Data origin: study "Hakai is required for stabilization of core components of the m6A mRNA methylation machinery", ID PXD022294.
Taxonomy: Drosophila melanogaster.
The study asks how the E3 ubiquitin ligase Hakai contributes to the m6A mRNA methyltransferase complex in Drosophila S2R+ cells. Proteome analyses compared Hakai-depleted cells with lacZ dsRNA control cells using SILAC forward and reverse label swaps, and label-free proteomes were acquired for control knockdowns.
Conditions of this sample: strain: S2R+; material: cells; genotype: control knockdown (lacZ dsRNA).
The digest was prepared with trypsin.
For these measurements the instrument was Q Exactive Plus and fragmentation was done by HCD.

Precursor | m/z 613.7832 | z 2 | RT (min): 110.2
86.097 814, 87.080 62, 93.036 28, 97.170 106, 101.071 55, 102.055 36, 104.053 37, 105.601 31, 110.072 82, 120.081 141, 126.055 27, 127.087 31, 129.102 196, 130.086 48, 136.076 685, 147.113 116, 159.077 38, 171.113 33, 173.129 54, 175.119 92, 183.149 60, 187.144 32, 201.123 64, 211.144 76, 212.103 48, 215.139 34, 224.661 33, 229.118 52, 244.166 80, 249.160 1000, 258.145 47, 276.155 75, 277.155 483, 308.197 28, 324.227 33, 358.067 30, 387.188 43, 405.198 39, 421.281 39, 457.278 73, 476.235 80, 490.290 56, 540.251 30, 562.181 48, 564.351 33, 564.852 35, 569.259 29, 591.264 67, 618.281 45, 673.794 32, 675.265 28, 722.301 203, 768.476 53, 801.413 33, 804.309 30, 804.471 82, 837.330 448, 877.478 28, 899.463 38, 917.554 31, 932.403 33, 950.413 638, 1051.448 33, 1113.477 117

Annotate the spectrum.
- imm. L/I, 86.10
- imm. E, 102.06
- imm. M, 104.05
- y1-H2O, 129.10
- y1-NH3, 130.09
- imm. Y, 136.08
- y1, 147.11
- int(ID-CO), 201.12
- int(ID), 229.12
- a2, 249.16
- y2-H2O, 258.15
- y2, 276.16
- b2, 277.16
- y3-H2O, 387.19
- y3, 405.20
- y4, 476.24
- y5, 591.26
- y6, 722.30
- y7, 837.33
- y8-H2O, 932.40
- y8, 950.41
- y9, 1113.48

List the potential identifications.
LYIDMDAEEK (99%)